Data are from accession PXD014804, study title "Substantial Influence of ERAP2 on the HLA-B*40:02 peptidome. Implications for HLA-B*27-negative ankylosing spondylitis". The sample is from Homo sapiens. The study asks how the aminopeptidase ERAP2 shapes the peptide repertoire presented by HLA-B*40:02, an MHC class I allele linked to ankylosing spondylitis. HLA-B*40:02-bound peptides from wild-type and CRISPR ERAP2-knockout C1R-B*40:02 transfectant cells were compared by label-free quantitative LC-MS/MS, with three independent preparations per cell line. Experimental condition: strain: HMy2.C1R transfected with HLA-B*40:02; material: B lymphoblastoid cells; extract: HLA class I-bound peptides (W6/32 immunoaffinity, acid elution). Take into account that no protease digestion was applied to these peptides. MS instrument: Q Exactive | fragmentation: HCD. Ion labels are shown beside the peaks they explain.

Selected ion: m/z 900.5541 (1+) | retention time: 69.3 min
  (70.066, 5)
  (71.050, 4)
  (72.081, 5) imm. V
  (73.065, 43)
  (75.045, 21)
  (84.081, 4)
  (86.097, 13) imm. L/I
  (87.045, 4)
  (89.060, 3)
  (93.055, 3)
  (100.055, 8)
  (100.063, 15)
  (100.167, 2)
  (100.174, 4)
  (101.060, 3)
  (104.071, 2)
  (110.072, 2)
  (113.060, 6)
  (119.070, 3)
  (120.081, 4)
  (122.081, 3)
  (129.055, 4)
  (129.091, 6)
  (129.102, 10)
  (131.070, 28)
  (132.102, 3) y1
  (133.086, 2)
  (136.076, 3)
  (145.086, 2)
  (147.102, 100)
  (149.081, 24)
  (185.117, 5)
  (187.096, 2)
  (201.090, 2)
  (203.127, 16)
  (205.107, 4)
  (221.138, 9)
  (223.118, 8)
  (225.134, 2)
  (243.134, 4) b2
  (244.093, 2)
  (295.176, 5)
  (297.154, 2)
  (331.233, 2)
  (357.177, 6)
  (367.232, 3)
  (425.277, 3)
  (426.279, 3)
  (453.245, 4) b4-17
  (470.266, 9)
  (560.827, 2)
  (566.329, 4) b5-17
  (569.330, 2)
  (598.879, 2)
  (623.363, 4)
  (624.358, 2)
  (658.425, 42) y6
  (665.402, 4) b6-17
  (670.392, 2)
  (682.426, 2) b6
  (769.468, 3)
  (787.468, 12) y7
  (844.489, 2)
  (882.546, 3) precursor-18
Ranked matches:
1. LEARLVSL, probability 0.98
Theoretical neutral mass: 899.5440 Da; Mass error: +3.1 ppm; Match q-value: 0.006; Taxon: Homo sapiens; Observed mass: 899.547 Da